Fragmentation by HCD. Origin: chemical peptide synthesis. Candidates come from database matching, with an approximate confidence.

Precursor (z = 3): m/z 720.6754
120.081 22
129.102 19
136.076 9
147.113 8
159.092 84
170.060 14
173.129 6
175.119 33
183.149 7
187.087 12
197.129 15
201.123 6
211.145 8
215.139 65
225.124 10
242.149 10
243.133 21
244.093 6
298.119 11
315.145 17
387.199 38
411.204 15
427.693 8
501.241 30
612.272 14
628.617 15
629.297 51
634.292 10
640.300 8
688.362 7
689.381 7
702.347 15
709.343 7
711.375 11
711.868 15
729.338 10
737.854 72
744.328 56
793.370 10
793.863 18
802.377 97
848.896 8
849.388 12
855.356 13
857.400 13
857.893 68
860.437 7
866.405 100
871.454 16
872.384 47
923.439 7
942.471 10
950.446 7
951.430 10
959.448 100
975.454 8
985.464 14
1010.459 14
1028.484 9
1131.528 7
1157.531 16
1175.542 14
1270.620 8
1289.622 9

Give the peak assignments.
F immonium	120.081
W immonium	159.092
y1	175.119
a2	215.139
b2-H2O	225.124
internal-LQ	242.149
b2	243.133
internal-QD	244.093
internal-WQ	315.145
y3	387.199
b3-H2O	411.204
y7-H2O 2+	427.693
y4	501.241
y5-NH3	612.272
y5	629.297
y11 2+	709.343
y12-NH3 2+	729.338
y12 2+	737.854
y6	744.328
y13-H2O 2+	793.370
y13-NH3 2+	793.863
y13 2+	802.377
y7-NH3	855.356
y14-H2O 2+	857.400
y14-NH3 2+	857.893
y14 2+	866.405
y7	872.384
y15-H2O 2+	950.446
y15 2+	959.448
y8	985.464
b8-H2O	1010.459
b8	1028.484
b9-H2O	1157.531
b9	1175.542
b10-H2O	1270.620

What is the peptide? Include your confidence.
ELWQEGREFLQDQNPDR (prob. 0.99)

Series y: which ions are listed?
y1, y3, y4, y5, y6, y7, y8, y11, y12, y13, y14 and y15.